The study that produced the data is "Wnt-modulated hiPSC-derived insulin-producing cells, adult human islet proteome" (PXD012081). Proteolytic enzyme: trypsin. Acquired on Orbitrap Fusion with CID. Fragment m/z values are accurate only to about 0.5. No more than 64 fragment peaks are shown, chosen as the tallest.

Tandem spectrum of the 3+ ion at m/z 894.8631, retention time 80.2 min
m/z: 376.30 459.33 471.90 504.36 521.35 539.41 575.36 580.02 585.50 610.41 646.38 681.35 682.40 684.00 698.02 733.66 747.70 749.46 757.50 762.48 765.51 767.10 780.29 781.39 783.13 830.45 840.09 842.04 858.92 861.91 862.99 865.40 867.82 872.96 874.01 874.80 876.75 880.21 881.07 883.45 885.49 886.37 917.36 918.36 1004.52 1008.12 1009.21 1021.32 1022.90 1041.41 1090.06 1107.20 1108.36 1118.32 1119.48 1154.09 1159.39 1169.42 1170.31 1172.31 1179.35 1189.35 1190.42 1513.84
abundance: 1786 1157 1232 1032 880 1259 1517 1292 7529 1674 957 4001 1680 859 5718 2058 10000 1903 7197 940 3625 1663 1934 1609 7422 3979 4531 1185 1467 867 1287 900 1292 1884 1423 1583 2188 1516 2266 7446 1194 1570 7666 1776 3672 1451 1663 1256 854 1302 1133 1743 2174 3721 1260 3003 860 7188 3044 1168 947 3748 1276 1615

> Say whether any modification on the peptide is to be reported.
Yes. Reportable: a TMT 6/10/11-plex tag on the N-terminus, a TMT 6/10/11-plex tag on K1 and a TMT 6/10/11-plex tag on K19.

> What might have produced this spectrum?
[TMT6plex]-K[TMT6plex]LLEVQPQVANSPSSAAQK[TMT6plex], probability 99%

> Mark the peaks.
376.30: y1
459.33: y7^2
471.90: b4^2
504.36: y2
521.35: b5^2
575.36: y3
585.50: b6^2
646.38: y4
698.02: b8^2
747.70: b9^2
757.50: y13^2
783.13: b10^2
840.09: b11^2
883.45: b12^2
917.36: y7
918.36: y7 M+1
1004.52: y8
1041.41: b5
1090.06: b17^2
1118.32: y9
1119.48: y9 M+1
1154.09: b18^2
1169.42: b6
1170.31: b6 M+1
1189.35: y10
1190.42: y10 M+1
1513.84: y13

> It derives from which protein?
EH domain-binding protein 1 (EHBP1, Q8NDI1), residues 953 to 971.